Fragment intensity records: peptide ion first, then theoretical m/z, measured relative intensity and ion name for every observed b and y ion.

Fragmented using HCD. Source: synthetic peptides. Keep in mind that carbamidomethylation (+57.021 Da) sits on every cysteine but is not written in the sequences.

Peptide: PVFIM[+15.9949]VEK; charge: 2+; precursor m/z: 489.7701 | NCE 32
pico 782.4117 intens. 100 y6
pico 197.1284 intens. 57 b2
pico 881.4801 intens. 35 y7
pico 344.1969 intens. 23 b3
pico 635.3433 intens. 21 y5
pico 522.2592 intens. 20 y4
pico 375.2238 intens. 16 y3
pico 147.1128 intens. 12 y1
pico 276.1554 intens. 11 y2
pico 604.3163 intens. 8 b5
pico 457.2809 intens. 6 b4
pico 703.3848 intens. 4 b6

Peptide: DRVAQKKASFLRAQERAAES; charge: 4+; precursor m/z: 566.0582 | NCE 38
pico 718.3680 intens. 100 y13(2+)
pico 566.3171 intens. 39 b10(2+)
pico 782.4155 intens. 33 y14(2+)
pico 682.8495 intens. 32 y12(2+)
pico 698.3944 intens. 27 b6
pico 570.2994 intens. 22 b5
pico 442.2408 intens. 17 b4
pico 106.0499 intens. 14 y1
pico 565.7993 intens. 12 y10(2+)
pico 413.7483 intens. 10 b7(2+)
pico 639.3335 intens. 10 y11(2+)
pico 846.4630 intens. 6 y15(2+)
pico 272.1353 intens. 5 b2
pico 449.2669 intens. 5 b8(2+)
pico 371.2037 intens. 4 b3
pico 861.4061 intens. 4 y8
pico 521.9461 intens. 3 y14(3+)
pico 509.2572 intens. 2 y9(2+)
pico 564.6444 intens. 2 y15(3+)
pico 622.8591 intens. 2 b11(2+)
pico 631.0096 intens. 2 y17(3+)
pico 662.3104 intens. 2 y6

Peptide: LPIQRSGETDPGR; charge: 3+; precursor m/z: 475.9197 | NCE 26
pico 656.8339 intens. 100 y12(2+)
pico 329.1932 intens. 98 y3
pico 608.3074 intens. 68 y11(2+)
pico 444.2201 intens. 64 y4
pico 551.7654 intens. 49 y10(2+)
pico 222.6137 intens. 26 y4(2+)
pico 545.2678 intens. 19 y5
pico 549.2829 intens. 17 b10(2+)
pico 211.1441 intens. 15 b2
pico 175.1190 intens. 9 y1
pico 491.7694 intens. 9 b9(2+)
pico 674.3104 intens. 9 y6
pico 881.4839 intens. 6 b8
pico 273.1375 intens. 4 y5(2+)
pico 487.7361 intens. 4 y9(2+)
pico 441.2456 intens. 2 b8(2+)
pico 597.8093 intens. 2 b11(2+)
pico 608.3879 intens. 2 b5
pico 695.4199 intens. 2 b6
pico 752.4413 intens. 2 b7

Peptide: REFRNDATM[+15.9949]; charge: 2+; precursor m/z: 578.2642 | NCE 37
pico 409.6988 intens. 100 b6(2+)
pico 495.7412 intens. 16 b8(2+)
pico 166.0532 intens. 10 y1
pico 445.2174 intens. 9 b7(2+)
pico 267.1009 intens. 7 y2
pico 352.1854 intens. 7 b5(2+)
pico 286.1510 intens. 6 b2
pico 295.1639 intens. 4 b4(2+)
pico 433.2194 intens. 2 b3
pico 589.3205 intens. 2 b4
pico 870.3774 intens. 2 y7
pico 999.4200 intens. 2 y8

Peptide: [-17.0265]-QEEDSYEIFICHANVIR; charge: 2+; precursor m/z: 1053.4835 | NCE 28
pico 869.4410 intens. 100 y7
pico 1129.5935 intens. 100 y9
pico 572.1835 intens. 69 b5
pico 864.2894 intens. 58 b7
pico 982.5251 intens. 55 y8
pico 709.4104 intens. 39 y6
pico 1242.6776 intens. 32 y10
pico 572.3515 intens. 30 y5
pico 485.1514 intens. 29 b4
pico 175.1190 intens. 25 y1
pico 977.3735 intens. 24 b8
pico 811.4114 intens. 22 y13(2+)
pico 501.3144 intens. 21 y4
pico 1371.7202 intens. 21 y11
pico 735.2468 intens. 20 b6
pico 621.8424 intens. 16 y10(2+)
pico 288.2030 intens. 15 y2
pico 565.3004 intens. 13 y9(2+)
pico 370.1245 intens. 12 b3
pico 686.3637 intens. 12 y11(2+)
pico 767.8954 intens. 10 y12(2+)
pico 387.2714 intens. 9 y3
pico 1124.4419 intens. 9 b9
pico 241.0819 intens. 8 b2
pico 868.9249 intens. 5 y14(2+)
pico 1534.7834 intens. 4 y12
pico 491.7662 intens. 3 y8(2+)
pico 933.4462 intens. 3 y15(2+)
pico 1237.5259 intens. 3 b10
pico 1605.6526 intens. 2 b13
pico 1931.8480 intens. 2 b16
pico 1621.8156 intens. 1 y13
pico 1719.6956 intens. 1 b14